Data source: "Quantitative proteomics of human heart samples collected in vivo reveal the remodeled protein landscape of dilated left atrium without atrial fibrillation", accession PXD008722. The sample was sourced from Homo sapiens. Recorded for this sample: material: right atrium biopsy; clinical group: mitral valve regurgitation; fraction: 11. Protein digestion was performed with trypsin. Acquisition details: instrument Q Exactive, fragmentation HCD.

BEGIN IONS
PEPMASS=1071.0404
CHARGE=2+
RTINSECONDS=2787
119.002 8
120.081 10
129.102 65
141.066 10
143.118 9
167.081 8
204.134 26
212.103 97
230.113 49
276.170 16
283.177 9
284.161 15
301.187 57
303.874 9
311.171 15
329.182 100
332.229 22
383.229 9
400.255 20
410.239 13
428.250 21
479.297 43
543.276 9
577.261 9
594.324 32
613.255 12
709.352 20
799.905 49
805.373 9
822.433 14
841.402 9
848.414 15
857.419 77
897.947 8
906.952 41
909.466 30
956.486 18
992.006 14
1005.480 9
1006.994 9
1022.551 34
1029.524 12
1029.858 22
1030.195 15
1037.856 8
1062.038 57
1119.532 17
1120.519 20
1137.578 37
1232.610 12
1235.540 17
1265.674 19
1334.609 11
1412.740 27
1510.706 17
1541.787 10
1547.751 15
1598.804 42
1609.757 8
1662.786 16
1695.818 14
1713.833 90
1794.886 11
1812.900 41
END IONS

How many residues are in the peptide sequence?
20 residues in total.

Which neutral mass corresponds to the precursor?
Take the m/z, subtract 1.00728, multiply what remains by 2, and you get 2140.066 Da.

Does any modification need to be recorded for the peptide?
Affirmative: deamidation on N6.

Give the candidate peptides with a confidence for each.
GTAVVN(+0.98)GEFKDLSLDDFKGK 0.99

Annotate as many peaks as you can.
imm F = 120.081; y1-H2O = 129.102; b2-H2O = 141.066; y2 = 204.134; b3-H2O = 212.103; b3 = 230.113; internal FK = 276.170; a4 = 301.187; b4-H2O = 311.171; b4 = 329.182; y3 = 332.229; a5 = 400.255; b5-H2O = 410.239; b5 = 428.250; y4 = 479.297; b6 = 543.276; y5 = 594.324; y6 = 709.352; y14++ = 799.905; y7 = 822.433; y15-H2O++ = 848.414; y15++ = 857.419; y16-H2O++ = 897.947; y16++ = 906.952; y8 = 909.466; y17++ = 956.486; y18++ = 992.006; y9 = 1022.551; prec-H2O++ = 1062.038; b11 = 1119.532; y10 = 1137.578; b12 = 1232.610; y11 = 1265.674; y12 = 1412.740; y13 = 1541.787; b15 = 1547.751; y14 = 1598.804; b16 = 1662.786; y15-H2O = 1695.818; y15 = 1713.833; y16-H2O = 1794.886; y16 = 1812.900